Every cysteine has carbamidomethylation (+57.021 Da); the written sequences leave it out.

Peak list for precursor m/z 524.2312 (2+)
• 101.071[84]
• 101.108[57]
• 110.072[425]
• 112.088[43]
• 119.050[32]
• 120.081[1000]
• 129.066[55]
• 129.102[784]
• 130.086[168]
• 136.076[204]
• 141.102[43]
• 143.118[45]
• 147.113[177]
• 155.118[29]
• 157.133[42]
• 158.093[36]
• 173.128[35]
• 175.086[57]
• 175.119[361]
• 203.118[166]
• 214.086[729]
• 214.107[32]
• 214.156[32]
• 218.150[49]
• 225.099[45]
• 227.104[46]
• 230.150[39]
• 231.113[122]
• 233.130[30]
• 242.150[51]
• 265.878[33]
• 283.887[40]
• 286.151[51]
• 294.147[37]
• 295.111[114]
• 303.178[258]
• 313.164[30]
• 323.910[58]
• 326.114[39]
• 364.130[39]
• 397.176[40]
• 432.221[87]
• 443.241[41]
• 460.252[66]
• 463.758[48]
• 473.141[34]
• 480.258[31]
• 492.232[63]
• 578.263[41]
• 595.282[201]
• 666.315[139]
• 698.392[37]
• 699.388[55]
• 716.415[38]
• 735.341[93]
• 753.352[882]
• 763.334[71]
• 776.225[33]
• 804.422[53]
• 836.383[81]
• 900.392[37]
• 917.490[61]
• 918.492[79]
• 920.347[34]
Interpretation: FM(+15.99)SAYEQR - 0.99
Theoretical neutral mass: 1046.4491 Da
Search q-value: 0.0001
Order not fixed by the main ion series: none
Explained peaks:
immonium F: 120.08
y6: 753.35
y1: 175.12
y2: 303.18
immonium Y: 136.08
y4: 595.28
y5: 666.32
b2-CH4SO: 231.11
b2: 295.11
y6-H2O: 735.34
y3: 432.22
immonium Q: 101.07
precursor-CH4SO^2+: 492.23
y2-NH3: 286.15
immonium R-NH3: 112.09
y4-NH3: 578.26
b3-H2O: 364.13
y7: 900.39
y1-NH3: 158.09

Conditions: The sample was prepared from Homo sapiens. The sample: strain: VCaP; material: prostate cancer cell line. Peptides were generated by digestion with trypsin. Instrument = Q Exactive Plus; fragmentation = HCD.